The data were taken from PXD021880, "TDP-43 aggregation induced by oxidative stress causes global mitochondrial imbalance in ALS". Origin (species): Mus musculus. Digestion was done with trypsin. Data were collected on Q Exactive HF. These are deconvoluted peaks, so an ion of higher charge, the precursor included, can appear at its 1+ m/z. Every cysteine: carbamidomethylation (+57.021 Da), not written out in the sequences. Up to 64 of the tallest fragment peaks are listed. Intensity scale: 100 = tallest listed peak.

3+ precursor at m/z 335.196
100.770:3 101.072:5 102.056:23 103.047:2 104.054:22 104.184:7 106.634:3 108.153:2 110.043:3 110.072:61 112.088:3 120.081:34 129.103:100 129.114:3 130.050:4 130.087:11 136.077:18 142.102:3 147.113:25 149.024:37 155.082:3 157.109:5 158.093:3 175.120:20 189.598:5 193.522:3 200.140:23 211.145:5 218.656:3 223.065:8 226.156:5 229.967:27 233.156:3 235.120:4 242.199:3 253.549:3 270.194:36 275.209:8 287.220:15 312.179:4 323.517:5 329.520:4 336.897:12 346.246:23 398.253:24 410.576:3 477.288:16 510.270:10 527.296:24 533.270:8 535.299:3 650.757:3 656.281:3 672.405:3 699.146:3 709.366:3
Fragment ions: 147.113 [y1 +K] | 275.209 [y2 +K] | 346.246 [y3 +A] | 477.288 [y4 +M] | 270.194 [b2 +RL] | 398.253 [b3 +Q] | 527.296 [b4 +E] | 129.103 [y1-H2O] | 130.087 [y1-NH3] | 510.270 [b4-NH3] | 129.114 [a1] | 242.199 [a2] | 329.520 [prec-NH3+++] | 101.072 [immonium Q] | 102.056 [immonium E] | 104.054 [immonium M] | 112.088 [immonium R-NH3]
Best candidate: RLQEMAKK
Reliability: 0.99
Share of listed intensity explained: 49%
Backbone bonds with an ion: 6 of 7
Observed mass: 1002.566 Da
Residues whose order the peaks leave open: R1-L2